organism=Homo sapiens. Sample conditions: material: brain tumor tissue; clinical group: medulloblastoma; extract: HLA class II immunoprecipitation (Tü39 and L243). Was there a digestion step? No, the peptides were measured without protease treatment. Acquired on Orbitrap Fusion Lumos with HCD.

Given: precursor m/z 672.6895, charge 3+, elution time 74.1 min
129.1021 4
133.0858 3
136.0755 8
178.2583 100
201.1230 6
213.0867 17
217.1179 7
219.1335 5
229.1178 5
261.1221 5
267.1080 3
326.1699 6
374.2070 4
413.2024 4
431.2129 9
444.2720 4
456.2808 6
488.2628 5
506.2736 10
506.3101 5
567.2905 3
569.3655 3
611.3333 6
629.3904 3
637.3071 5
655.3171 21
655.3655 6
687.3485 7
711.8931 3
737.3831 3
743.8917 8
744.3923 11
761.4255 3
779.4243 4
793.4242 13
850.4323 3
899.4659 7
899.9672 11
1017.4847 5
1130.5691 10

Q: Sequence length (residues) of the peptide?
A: Residue count: 17.

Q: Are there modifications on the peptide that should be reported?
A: Yes, the peptide is modified: oxidation on M6.

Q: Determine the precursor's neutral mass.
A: M = (m/z − 1.00728) × 3 = 2015.047 Da.

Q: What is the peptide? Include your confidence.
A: YPLPHM[Oxidation]YVIKDLVPDLS (confident, 99%)

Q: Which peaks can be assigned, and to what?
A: 219.1335 -> y2+ | 431.2129 -> y4+ | 261.1221 -> b2+ | 374.2070 -> b3+ | 1017.4847 -> b8+ | 1130.5691 -> b9+ | 687.3485 -> b11++ | 743.8917 -> b12++ | 793.4242 -> b13++ | 899.4659 -> b15++ | 201.1230 -> y2-H2O+ | 413.2024 -> y4-H2O+ | 326.1699 -> int. PDL | 456.2808 -> int. VIKD | 136.0755 -> immonium Y | 744.3923 -> b12++ 13C | 899.9672 -> b15++ 13C

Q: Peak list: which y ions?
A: y2 and y4.

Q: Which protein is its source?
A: Succinate dehydrogenase [ubiquinone] iron-sulfur subunit, mitochondrial (SDHB, P21912), residues 128 to 144.

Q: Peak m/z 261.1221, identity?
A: At m/z 261.1221: b2+, corresponding to the first 2 residues (YP), charge 1+.

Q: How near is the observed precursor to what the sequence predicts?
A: That is an error of +1.4 ppm, since the calculated m/z is 672.6885.